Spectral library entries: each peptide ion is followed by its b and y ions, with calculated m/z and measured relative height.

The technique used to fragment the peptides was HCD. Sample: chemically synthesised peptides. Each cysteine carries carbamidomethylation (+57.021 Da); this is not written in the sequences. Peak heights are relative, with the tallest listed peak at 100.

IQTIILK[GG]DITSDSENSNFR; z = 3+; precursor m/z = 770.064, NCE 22
1034.021 : 100 y17^2 | 242.150 : 62 b2 | 926.955 : 47 y15^2 |
870.413 : 35 y14^2 | 1055.439 : 28 y9 | 1156.487 : 27 y10 |
813.871 : 21 y13^2 | 983.497 : 20 y16^2 | 343.198 : 19 b3 |
853.380 : 15 y7 | 968.407 : 14 y8 | 456.282 : 12 b4 |
637.305 : 12 y5 | 569.366 : 10 b5 | 1384.598 : 9 y12 |
766.348 : 8 y6 | 578.747 : 7 y10^2 | 523.262 : 5 y4 |
682.450 : 5 b6 | 1098.051 : 5 y18^2 | 175.119 : 4 y1 |
322.187 : 3 y2 | 436.230 : 3 y3 | 528.223 : 3 y9^2 |
627.377 : 3 b10^2 | 924.588 : 3 b7 | 1039.615 : 3 b8 |
1269.571 : 3 y11 | 520.311 : 2 b8^2 | 692.802 : 2 y12^2 |
728.406 : 2 b12^2 | 1152.699 : 2 b9 | 576.853 : 1 b9^2 |
635.289 : 1 y11^2

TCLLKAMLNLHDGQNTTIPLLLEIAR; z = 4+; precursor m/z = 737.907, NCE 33
924.588 : 100 y8 | 714.451 : 36 y6 | 462.797 : 31 y8^2 |
601.367 : 29 y5 | 375.170 : 21 b3 | 488.283 : 16 y4 |
262.086 : 15 b2 | 855.427 : 14 b15^2 | 827.535 : 13 y7 |
798.405 : 12 b14^2 | 175.119 : 8 y1 | 359.240 : 8 y3 |
687.386 : 6 b6 | 956.474 : 5 b17^2 | 818.426 : 4 b7 |
246.156 : 3 y2 | 705.865 : 3 b12^2 | 734.376 : 3 b13^2 |
905.951 : 3 b16^2 | 931.510 : 3 b8 | 1037.672 : 3 y9 |
523.280 : 2 b9^2 | 570.620 : 2 b15^3 | 616.349 : 2 b5 |
648.352 : 2 b11^2 | 1013.016 : 2 b18^2 | 1045.553 : 2 b9 |
519.340 : 1 y9^2 | 604.303 : 1 b16^3 | 1138.719 : 1 y10 |
1295.696 : 1 b11

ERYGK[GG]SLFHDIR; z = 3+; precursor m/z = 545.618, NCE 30
288.203 : 100 y2 | 674.326 : 65 b10^2 | 540.289 : 63 y4 |
687.357 : 48 y5 | 270.648 : 26 y4^2 | 344.182 : 18 y5^2 |
403.230 : 18 y3 | 948.490 : 12 b7 | 835.406 : 11 b6 |
175.119 : 10 y1 | 616.812 : 10 b9^2 | 887.473 : 9 y7 |
1095.558 : 9 b8 | 748.374 : 8 b5 | 800.441 : 8 y6 |
286.151 : 4 b2 | 418.206 : 4 b6^2 | 444.240 : 4 y7^2 |
474.749 : 4 b7^2 | 593.820 : 4 y9^2 | 400.724 : 3 y6^2 |
506.236 : 3 b4 | 548.283 : 3 b8^2 | 374.690 : 2 b5^2 |
449.214 : 2 b3 | 730.868 : 2 b11^2